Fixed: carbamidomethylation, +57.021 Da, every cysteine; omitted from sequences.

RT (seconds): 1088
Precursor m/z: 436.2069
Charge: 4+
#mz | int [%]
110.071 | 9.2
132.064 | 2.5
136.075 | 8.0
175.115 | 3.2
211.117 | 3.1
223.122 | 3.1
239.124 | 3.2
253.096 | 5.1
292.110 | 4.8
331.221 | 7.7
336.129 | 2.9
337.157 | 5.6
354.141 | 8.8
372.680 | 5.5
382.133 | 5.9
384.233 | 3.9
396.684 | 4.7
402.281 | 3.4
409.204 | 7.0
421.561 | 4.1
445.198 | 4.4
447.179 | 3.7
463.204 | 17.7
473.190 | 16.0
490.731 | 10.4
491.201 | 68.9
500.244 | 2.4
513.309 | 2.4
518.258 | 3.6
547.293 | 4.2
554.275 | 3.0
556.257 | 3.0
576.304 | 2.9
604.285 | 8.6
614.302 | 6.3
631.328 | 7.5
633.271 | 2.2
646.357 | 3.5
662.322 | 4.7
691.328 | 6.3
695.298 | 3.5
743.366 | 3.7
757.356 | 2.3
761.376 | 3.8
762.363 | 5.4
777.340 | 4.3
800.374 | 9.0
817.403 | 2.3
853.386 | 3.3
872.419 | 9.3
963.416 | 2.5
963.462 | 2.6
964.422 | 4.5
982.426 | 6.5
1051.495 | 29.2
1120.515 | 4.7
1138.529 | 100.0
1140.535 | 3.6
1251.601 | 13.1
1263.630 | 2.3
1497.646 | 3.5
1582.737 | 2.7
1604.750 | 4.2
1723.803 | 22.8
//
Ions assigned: 1138.529 y10; 491.201 b4; 1051.495 y9; 463.204 a4; 473.190 b4-H2O; 1251.601 y11; 490.731 y8++; 110.071 imm. H; 800.374 y7-NH3; 354.141 b3; 604.285 b5; 136.075 imm. Y; 331.221 y2; 631.328 y5; 409.204 y7++; 982.426 b9; 691.328 b6; 614.302 y5-NH3; 337.157 b6-H2O++; 372.680 b7-H2O++; 762.363 b7; 253.096 int. DH; 1120.515 y10-H2O; 964.422 b9-H2O; 1604.750 y14; 211.117 y5+++; 336.129 b3-H2O; 963.416 y8-NH3; 817.403 y7; 633.271 b12-NH3++
Rank 1: HTDHISAYGEGNERR
Certainty: 0.99
Chemical formula: C71H108N26O26; Calculated monoisotopic mass: 1740.7928 Da; Share of listed intensity explained: 73%; Cleavages seen: 10 of 14; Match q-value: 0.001; Precursor neutral mass: 1740.798 Da; Order not shown by the fragments: T2-D3, G11-E13

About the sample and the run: Conditions of this sample: material: purified virions; extract: phosphopeptide enrichment (IMAC). Proteolysis: trypsin. What were the spectra measured on? TripleTOF 5600.